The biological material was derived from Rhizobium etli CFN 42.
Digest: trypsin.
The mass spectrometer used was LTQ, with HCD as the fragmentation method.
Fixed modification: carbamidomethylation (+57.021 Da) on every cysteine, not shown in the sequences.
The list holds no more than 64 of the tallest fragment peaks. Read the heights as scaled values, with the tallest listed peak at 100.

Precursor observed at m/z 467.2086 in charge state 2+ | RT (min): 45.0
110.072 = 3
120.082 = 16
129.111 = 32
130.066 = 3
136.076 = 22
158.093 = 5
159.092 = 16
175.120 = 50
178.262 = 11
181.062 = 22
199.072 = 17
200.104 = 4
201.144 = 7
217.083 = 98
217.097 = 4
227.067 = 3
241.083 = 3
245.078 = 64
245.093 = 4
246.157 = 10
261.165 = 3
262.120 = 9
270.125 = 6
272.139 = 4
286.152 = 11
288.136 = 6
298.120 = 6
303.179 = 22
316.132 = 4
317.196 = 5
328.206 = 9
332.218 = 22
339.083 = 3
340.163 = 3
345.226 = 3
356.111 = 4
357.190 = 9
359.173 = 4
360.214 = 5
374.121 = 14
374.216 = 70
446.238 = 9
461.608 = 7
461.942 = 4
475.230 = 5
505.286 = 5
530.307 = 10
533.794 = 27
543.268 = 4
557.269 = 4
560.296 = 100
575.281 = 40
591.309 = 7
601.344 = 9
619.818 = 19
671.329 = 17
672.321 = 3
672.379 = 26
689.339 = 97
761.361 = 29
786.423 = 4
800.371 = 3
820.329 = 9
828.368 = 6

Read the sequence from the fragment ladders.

For precursor m/z 467.2086 and charge 2+: neutral mass 932.403 Da.

The y ions, taken from the C-terminus, build up from water plus a proton (19.018):
y1 175.120: +156.102 = R
y2 303.179: +128.059 = Q
y3 374.216: +71.037 = A
y4 560.296: +186.080 = W
y5 689.339: +129.043 = E
Difference between MH+ and the last y ion: 244.07 = a gap, perhaps D + E, or M(+15.99) + P

b series, reading in from the N-terminus, initial value a proton (1.007):
b2 245.078: +244.071 = a gap, perhaps D + E, or M(+15.99) + P
b3 374.121: +129.043 = E

Reading, N- to C-terminus: [gap 244.071]EWAQR (unresolved stretches are given as masses).

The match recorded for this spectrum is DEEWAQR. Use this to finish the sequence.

244.071: DE, 244.070 by calculation
The whole peptide comes to 932.399 Da, against 932.403 measured.

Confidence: confident
Assigned peaks: 560.296 y4; 217.083 a2; 689.339 y5; 374.216 y3; 245.078 b2; 175.120 y1; 303.179 y2; 671.329 y5-H2O; 159.092 immonium W; 374.121 b3; 286.152 y2-NH3; 357.190 y3-NH3; 288.136 internal-EW-CO; 298.120 internal-EW-H2O; 158.093 y1-NH3; 272.139 y4-NH3^2; 356.111 b3-H2O; 543.268 y4-NH3; 200.104 internal-AQ; 316.132 internal-EW; 227.067 b2-H2O; 800.371 y6-H2O